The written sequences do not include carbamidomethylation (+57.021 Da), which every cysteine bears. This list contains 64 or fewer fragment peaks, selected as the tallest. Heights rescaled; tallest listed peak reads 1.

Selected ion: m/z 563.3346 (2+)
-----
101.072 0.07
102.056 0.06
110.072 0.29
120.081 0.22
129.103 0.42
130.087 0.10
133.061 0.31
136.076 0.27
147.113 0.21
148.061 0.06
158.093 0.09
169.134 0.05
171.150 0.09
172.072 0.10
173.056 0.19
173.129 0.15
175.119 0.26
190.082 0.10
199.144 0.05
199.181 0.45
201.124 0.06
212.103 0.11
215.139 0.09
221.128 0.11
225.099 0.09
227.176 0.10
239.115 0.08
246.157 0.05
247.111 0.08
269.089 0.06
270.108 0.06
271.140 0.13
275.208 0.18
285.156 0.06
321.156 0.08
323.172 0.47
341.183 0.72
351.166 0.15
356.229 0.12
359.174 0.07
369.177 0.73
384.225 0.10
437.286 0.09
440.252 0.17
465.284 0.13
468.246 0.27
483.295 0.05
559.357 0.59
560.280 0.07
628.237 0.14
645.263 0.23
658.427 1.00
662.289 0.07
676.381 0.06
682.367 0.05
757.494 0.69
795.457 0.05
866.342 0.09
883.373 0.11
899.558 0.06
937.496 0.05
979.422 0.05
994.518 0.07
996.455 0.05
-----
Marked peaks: 147.113: y1, 275.208: y2, 559.357: y5, 658.427: y6, 757.494: y7, 270.108: b3, 369.177: b4, 468.246: b5, 129.103: y1-H2O, 130.087: y1-NH3, 351.166: b4-H2O, 341.183: a4, 440.252: a5, 271.140: int VGN, 285.156: int GNI, 356.229: int NIK, 384.225: int VGNI, 101.072: imm. Q
Proposed peptides:
- [-17.0265]-QGTVVVGNIKK, almost certain
PTMs: cyclisation to pyroglutamate on the N-terminus | Formula: C50H88N14O15 | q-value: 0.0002 | Source protein: Argonaute-like protein (Tb10.406.0020, Q389P5) | Organism: Trypanosoma brucei | Observed mass: 1124.655 Da

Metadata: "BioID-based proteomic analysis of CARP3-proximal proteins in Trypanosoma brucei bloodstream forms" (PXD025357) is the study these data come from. Source organism: Trypanosoma brucei. Sample details: material: cells; time: bloodstream form. Proteins were cut into peptides with trypsin. These spectra were measured on Q Exactive. The peak lists were processed by MaxQuant, which moves fragments of known charge to their 1+ m/z.